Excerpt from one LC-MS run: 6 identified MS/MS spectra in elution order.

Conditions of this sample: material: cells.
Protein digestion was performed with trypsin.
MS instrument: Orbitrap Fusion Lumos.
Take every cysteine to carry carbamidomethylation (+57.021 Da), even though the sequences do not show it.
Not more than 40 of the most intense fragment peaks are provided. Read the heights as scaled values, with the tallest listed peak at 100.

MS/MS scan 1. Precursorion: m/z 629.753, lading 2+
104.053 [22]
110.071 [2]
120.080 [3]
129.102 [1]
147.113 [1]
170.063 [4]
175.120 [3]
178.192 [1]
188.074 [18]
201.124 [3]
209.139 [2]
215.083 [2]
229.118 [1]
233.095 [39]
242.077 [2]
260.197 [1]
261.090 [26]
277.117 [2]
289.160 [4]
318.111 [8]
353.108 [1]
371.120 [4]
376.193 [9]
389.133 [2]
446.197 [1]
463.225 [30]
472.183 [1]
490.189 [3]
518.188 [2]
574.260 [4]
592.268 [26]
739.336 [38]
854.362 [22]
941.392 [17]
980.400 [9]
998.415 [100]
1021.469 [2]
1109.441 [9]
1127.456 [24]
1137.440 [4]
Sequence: MEGSDFESSGGR (near certain)
Formula: C49H75N15O22S | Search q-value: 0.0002
Fragment annotation:
175.120 → y1
289.160 → y3
376.193 → y4
463.225 → y5
592.268 → y6
739.336 → y7
854.362 → y8
941.392 → y9
998.415 → y10
1127.456 → y11
261.090 → b2
318.111 → b3
446.197 → y5-NH3
574.260 → y6-H2O
980.400 → y10-H2O
1109.441 → y11-H2O
233.095 → a2
277.117 → FE internal
389.133 → EGSD internal
104.053 → imm. M
120.080 → imm. F

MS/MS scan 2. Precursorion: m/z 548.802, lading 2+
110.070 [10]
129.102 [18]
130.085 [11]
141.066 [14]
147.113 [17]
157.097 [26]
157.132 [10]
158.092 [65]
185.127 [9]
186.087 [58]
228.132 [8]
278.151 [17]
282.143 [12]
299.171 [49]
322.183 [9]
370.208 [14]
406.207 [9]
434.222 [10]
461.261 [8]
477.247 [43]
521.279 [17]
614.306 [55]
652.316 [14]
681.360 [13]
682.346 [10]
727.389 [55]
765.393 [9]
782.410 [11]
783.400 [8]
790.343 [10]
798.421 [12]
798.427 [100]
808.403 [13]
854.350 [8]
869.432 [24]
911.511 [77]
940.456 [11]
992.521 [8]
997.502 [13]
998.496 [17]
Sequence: NALALHAQMK (near certain)
Formula: C47H81N15O13S | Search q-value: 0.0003
Fragment annotation:
147.113 → y1
278.151 → y2
406.207 → y3
477.247 → y4
614.306 → y5
727.389 → y6
798.427 → y7
911.511 → y8
186.087 → b2
299.171 → b3
370.208 → b4
129.102 → y1-H2O
130.085 → y1-NH3
282.143 → b3-NH3
158.092 → a2
157.132 → AL-CO internal
185.127 → AL internal
110.070 → imm. H

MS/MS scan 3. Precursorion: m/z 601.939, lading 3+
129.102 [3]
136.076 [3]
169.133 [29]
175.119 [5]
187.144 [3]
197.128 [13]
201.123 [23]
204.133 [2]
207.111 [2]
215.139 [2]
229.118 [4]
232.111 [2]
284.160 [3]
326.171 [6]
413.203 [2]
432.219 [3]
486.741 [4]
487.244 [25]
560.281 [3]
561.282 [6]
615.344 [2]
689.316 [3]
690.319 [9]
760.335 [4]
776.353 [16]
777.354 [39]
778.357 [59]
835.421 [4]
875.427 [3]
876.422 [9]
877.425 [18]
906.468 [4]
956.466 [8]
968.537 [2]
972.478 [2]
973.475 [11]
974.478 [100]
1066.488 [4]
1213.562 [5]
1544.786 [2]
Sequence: ITDNM(ox)FCAGYKPGEGK (near certain)
Formula: C77H118N20O26S2 | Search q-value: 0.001
Fragment annotation:
204.133 → y2
487.244 → y5
615.344 → y6
835.421 → y8
906.468 → y9
1066.488 → y10
1213.562 → y11
215.139 → b2
129.102 → y1-H2O
197.128 → b2-H2O
187.144 → a2
136.076 → imm. Y

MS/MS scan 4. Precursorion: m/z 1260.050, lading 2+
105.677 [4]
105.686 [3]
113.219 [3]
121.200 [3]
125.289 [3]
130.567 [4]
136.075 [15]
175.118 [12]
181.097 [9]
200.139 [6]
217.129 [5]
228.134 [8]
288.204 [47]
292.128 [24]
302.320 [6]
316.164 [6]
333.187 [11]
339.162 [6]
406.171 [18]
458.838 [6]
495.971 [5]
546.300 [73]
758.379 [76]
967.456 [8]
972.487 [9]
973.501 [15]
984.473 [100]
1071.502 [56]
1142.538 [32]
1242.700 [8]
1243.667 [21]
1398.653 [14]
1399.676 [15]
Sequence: YQNLENDEDGAQASPEPDGGVGTR (very likely)
Formula: C102H155N31O44 | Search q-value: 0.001
Fragment annotation:
175.118 → y1
333.187 → y3
546.300 → y6
758.379 → y8
984.473 → y10
1071.502 → y11
1142.538 → y12
1398.653 → y15
292.128 → b2
406.171 → b3
316.164 → y3-NH3
200.139 → NL-CO internal
228.134 → NL internal
136.075 → imm. Y

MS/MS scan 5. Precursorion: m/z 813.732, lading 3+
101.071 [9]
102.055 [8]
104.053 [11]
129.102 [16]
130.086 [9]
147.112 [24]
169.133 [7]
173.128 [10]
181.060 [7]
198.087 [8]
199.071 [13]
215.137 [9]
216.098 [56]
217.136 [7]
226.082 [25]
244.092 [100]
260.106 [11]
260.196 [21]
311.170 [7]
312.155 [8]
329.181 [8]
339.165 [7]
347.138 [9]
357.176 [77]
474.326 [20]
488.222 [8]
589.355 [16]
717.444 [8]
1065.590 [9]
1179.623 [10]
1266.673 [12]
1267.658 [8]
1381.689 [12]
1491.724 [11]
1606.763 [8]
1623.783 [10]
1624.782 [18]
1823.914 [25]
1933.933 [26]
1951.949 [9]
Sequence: NELMQSLNQDSNSNFKDTLLK (near certain)
Formula: C102H167N29O38S | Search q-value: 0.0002
Fragment annotation:
147.112 → y1
260.196 → y2
474.326 → y4
589.355 → y5
717.444 → y6
1065.590 → y9
1179.623 → y10
1266.673 → y11
1381.689 → y12
1623.783 → y14
1823.914 → y16
1951.949 → y17
244.092 → b2
357.176 → b3
488.222 → b4
129.102 → y1-H2O
130.086 → y1-NH3
1491.724 → y13-H2O
1606.763 → y14-NH3
1933.933 → y17-H2O
226.082 → b2-H2O
339.165 → b3-H2O
216.098 → a2
329.181 → a3
215.137 → TL internal
260.106 → MQ internal
347.138 → MQS internal
101.071 → imm. Q
102.055 → imm. E
104.053 → imm. M
1624.782 → y14 iso1

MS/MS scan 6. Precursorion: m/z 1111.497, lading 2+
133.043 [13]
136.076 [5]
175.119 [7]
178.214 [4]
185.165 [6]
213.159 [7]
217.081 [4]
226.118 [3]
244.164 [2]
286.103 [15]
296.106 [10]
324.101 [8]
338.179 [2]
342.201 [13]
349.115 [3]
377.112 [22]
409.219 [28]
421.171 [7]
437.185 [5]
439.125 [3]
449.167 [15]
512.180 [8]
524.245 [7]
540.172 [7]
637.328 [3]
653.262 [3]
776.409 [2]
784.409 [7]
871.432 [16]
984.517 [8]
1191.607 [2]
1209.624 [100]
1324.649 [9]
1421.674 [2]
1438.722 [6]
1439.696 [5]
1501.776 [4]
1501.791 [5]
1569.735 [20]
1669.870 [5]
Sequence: TDCYIMNDPQLSFLDAYR (near certain)
Formula: C97H144N24O32S2 | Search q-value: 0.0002
Fragment annotation:
175.119 → y1
338.179 → y2
409.219 → y3
524.245 → y4
637.328 → y5
784.409 → y6
871.432 → y7
984.517 → y8
1209.624 → y10
1324.649 → y11
1569.735 → y13
217.081 → b2
377.112 → b3
540.172 → b4
653.262 → b5
1191.607 → y10-H2O
1421.674 → y12-NH3
349.115 → a3
512.180 → a4
226.118 → PQ internal
296.106 → CY-CO internal
324.101 → CY internal
437.185 → CYI internal
439.125 → DCY internal
133.043 → imm. C(cam)
136.076 → imm. Y